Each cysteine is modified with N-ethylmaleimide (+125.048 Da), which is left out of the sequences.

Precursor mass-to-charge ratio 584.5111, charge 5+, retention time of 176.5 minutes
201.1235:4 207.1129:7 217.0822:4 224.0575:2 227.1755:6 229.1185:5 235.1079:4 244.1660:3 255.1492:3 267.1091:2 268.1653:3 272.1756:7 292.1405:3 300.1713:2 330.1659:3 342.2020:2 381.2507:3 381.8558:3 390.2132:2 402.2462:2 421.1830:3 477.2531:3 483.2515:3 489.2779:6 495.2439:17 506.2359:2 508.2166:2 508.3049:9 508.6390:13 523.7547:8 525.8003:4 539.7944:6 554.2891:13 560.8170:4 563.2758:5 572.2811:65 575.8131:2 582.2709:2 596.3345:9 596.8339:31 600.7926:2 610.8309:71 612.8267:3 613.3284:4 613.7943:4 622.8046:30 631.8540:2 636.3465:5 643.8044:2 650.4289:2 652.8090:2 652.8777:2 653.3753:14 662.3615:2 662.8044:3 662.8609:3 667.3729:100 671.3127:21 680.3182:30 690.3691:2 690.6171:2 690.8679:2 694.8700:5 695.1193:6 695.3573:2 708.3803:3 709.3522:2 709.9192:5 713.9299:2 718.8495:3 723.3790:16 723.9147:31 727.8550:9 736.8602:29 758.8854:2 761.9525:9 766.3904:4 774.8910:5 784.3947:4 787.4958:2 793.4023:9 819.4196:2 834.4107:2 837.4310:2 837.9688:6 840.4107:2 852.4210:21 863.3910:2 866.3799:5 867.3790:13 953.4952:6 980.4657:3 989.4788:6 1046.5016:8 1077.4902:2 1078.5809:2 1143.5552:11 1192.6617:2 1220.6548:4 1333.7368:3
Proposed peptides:
  AAAGFEHRLPGLLIIDTPGHESFSNLR (prob. 99%)
Calculated monoisotopic mass: 2917.5199 Da | Precursor mass error: -0.3 ppm | Observed mass: 2917.519 Da
Ions assigned:
201.1235 → int(ID-CO)
207.1129 → int(SF-CO)
217.0822 → int(DT)
227.1755 → int(LL)
229.1185 → int(ID)
235.1079 → int(SF)
267.1091 → int(EH)
268.1653 → int(LPG)
292.1405 → int(PGH)
330.1659 → int(IDT)
342.2020 → int(IID)
381.2507 → int(LPGL)
381.8558 → y10^3+
402.2462 → y3
421.1830 → int(PGHE)
477.2531 → b9^2+
489.2779 → y4
495.2439 → y8^2+
508.2166 → int(PGHES)
523.7547 → y9^2+
554.2891 → b11^2+
563.2758 → y10-H2O^2+
572.2811 → y10^2+
610.8309 → b12^2+
613.7943 → y11-H2O^2+
622.8046 → y11^2+
636.3465 → y5
667.3729 → b13^2+
671.3127 → y12-H2O^2+
680.3182 → y12^2+
723.3790 → y6
723.9147 → b14^2+
727.8550 → y13-H2O^2+
736.8602 → y13^2+
784.3947 → y14-H2O^2+
793.4023 → y14^2+
834.4107 → y7-H2O
837.9688 → b16^2+
840.4107 → b8
852.4210 → y7
953.4952 → b9
989.4788 → y8
1046.5016 → y9
1143.5552 → y10
1192.6617 → a12
1220.6548 → b12
1333.7368 → b13

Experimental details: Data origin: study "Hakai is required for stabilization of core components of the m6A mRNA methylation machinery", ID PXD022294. The sample was prepared from Drosophila melanogaster. Recorded for this sample: strain: S2R+; material: cells; genotype: control knockdown (lacZ dsRNA). The protein sample was treated with trypsin for digestion. Setup: Q Exactive Plus, HCD.